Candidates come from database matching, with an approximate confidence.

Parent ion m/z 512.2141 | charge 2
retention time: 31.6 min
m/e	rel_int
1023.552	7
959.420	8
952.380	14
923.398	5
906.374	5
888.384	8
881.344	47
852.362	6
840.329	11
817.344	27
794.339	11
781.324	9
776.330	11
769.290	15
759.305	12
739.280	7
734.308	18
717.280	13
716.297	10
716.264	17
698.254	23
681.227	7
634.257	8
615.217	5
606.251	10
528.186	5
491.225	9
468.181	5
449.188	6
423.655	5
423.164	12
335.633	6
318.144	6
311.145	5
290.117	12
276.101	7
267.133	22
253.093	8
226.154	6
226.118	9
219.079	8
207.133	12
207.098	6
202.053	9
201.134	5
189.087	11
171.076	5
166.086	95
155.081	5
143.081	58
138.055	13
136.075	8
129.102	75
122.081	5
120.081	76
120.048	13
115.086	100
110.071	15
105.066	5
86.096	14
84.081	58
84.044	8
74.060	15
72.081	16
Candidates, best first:
#1 AAM[Oxidation]QDHSTF (99%)
Modified residues: oxidation on M3; Elemental formula: C42H62N12O16S; Precursor error: +0.9 ppm; Explained intensity: 61%; Organism: Homo sapiens; Order not shown by the fragments: none
Ions assigned:
74.060 → immonium T
84.044 → immonium Q-NH3
110.071 → immonium H
115.086 → a2
120.081 → immonium F
143.081 → b2
166.086 → y1
171.076 → internal-ST-H2O
189.087 → internal-ST
219.079 → internal-AM[Oxidation]
226.118 → b3-CH4SO
253.093 → internal-DH
267.133 → y2
276.101 → internal-M[Oxidation]Q
290.117 → b3
335.633 → b6²⁺
468.181 → y8-NH3²⁺
491.225 → y4
528.186 → internal-M[Oxidation]QDH
606.251 → y5
716.297 → y6-H2O
717.280 → y6-NH3
734.308 → y6
739.280 → b7-H2O
794.339 → b8-CH4SO
817.344 → y7-CH4SO
840.329 → b8-H2O
881.344 → y7
888.384 → y8-CH4SO
952.380 → y8

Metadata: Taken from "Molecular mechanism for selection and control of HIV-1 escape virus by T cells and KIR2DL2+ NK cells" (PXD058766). The study's record names Homo sapiens and Human immunodeficiency virus 1. HLA class I-peptide complexes immunoprecipitated with W6/32 from infected cells, acid-eluted, RP-HPLC pre-fractionated into odd/even pools; nanoLC C18 60 min gradient, Q Exactive HF-X DDA, HCD. Sample details: strain: CD4.221-C*12:02; material: B lymphoblastoid cells; treatment: HIV-1 NL4-3 infection; genotype: virus wild type; time: 3 days post infection; extract: HLA class I peptides (W6/32 immunoprecipitation); fraction: odd fraction pool. Protease treatment was omitted before the peptides were measured.